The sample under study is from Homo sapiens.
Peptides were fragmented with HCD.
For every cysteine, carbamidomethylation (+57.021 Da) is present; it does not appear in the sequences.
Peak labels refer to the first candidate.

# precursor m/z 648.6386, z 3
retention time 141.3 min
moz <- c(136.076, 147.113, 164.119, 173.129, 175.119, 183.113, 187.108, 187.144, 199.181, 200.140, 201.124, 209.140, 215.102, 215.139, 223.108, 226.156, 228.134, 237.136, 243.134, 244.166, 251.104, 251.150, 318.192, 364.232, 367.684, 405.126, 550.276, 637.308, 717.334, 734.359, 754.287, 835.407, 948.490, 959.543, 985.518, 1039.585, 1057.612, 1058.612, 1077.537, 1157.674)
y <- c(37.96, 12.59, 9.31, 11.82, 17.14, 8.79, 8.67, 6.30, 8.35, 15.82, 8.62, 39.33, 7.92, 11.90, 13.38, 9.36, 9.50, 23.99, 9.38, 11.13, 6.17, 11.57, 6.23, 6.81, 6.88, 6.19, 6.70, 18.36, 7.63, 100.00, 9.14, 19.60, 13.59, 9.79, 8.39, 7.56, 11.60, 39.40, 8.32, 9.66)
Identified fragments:
y1 +R 175.12
y4 +NFN 550.28
y5 +S 637.31
y6 +P 734.36
y6++ 367.68
y7 +T 835.41
y8 +L 948.49
y9 +E 1077.54
b2 +YS 251.10
b7 754.29
y6-NH3 717.33
a2 223.11
int. DV-CO 187.11
int. LT-CO 187.14
int. DV 215.10
int. LT 215.14
int. IE 243.13
int. SSDD 405.13
immonium Y 136.08
First choice: YSSSDDVIELTPSNFNR
How sure: 99%
PTMs: none; Chemical formula: C83H126N22O32; Matched intensity: 53%; Backbone bonds with an ion: 9 of 16; Protein: Protein disulfide-isomerase A6 (PDIA6, Q15084); Location: 21-37; Taxon: Homo sapiens